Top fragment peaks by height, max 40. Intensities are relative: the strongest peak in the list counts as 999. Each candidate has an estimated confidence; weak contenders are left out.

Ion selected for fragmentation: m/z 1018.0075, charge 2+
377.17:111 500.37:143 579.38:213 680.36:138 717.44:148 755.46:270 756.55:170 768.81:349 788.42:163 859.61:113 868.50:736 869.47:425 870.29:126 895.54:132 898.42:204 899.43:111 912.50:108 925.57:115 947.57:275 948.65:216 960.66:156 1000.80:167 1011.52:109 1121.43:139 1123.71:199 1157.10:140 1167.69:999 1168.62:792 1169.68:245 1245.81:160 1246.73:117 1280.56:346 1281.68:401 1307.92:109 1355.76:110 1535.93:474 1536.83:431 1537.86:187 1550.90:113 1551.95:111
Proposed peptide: ALEADPSAIGVLM(+15.99)ATAMMAR (prob. 90%)
Intensity explained: 64%
Bonds covered: 8 of 19
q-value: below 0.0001
Neutral mass: 2034.000 Da
Peak annotations: y3 at 377.17; y6 at 680.36; y8 at 898.42; y9 at 1011.52; y11 at 1167.69; y12 at 1280.56; y15 at 1535.93; y15 2+ at 768.81; b5 at 500.37; b8 at 755.46; b9 at 868.50; b10 at 925.57; b14 at 1355.76; y5 or b6-H2O at 579.38; b8 13C at 756.55; b9 13C at 869.47; y8 13C at 899.43; y11 13C at 1168.62; y15 13C at 1536.83

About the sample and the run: Source species: Cutibacterium granulosum DSM 20700. Protease: trypsin. Precursors were fragmented using CID; instrument: Orbitrap Fusion Lumos. Fragment m/z values are accurate only to about 0.5.